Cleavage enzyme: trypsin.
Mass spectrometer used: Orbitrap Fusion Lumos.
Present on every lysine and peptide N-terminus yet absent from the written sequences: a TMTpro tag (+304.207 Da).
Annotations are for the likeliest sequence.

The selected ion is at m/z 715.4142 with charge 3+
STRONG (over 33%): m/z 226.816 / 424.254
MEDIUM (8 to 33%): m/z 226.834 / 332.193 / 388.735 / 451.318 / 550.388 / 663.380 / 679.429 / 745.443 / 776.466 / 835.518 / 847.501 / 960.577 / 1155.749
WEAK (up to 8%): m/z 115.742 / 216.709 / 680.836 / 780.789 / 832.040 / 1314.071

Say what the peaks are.
847.501 b5 | 663.380 b3 | 451.318 y1 | 679.429 y3 | 550.388 y2 | 776.466 b4 | 835.518 y5 | 960.577 b6

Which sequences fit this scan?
{"VMQLALSDFGVEVK": "high"}

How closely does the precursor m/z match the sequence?
The expected m/z is 715.4142, making the error 0.0 ppm.